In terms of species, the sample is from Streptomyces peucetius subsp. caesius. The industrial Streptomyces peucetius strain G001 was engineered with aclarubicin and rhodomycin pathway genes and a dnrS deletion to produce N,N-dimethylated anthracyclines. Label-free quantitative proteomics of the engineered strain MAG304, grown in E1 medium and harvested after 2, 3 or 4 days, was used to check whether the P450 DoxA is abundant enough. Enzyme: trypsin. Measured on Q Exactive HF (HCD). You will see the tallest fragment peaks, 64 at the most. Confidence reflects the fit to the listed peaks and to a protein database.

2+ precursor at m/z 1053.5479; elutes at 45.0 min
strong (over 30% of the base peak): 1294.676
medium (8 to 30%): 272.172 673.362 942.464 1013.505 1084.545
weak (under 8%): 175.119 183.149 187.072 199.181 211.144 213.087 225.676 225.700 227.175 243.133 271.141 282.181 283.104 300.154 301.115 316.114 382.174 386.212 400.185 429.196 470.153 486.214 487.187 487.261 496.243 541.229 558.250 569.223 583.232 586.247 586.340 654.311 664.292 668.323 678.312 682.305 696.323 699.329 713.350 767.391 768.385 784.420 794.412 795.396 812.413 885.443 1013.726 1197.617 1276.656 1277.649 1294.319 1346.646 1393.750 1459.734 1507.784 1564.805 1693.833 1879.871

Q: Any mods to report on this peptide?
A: Negative.

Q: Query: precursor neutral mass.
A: Evaluating 2 × (m/z − 1.00728) gives 2105.081 Da.

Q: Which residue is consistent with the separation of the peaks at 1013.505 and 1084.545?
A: Peak-to-peak difference 71.040; matches alanine (A), residue mass 71.037.

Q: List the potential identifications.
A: LIGEEGNVPLAAGPDSVTNPR (very high)

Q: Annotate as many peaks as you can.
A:
175.12 → y1+ +R
272.17 → y2+ +P
386.21 → y3+ +N
487.26 → y4+ +T
586.34 → y5+ +V
673.36 → y6+ +S
885.44 → y8+ +PD
942.46 → y9+ +G
1013.51 → y10+ +A
1084.55 → y11+ +A
1197.62 → y12+ +L
1294.68 → y13+ +P
1393.75 → y14+ +V
1507.78 → y15+ +N
1564.81 → y16+ +G
1693.83 → y17+ +E
227.18 → b2+ +LI
713.35 → b7+
812.41 → b8+ +V
1276.66 → y13-H2O+
1277.65 → y13-NH3+
696.32 → b7-NH3+
794.41 → b8-H2O+
795.40 → b8-NH3+
199.18 → a2+
784.42 → a8+
183.15 → int(PL-CO)
187.07 → int(GE)
211.14 → int(PL)
213.09 → int(PD)
271.14 → int(GNV)
282.18 → int(PLA)
283.10 → int(EGN-H2O)
300.15 → int(IGE)
301.12 → int(EGN)
316.11 → int(GEE)
400.19 → int(EGNV)
429.20 → int(IGEE)

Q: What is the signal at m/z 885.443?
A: That's y8+ at m/z 885.443, in other words the last 8 residues (PDSVTNPR), charge 1+.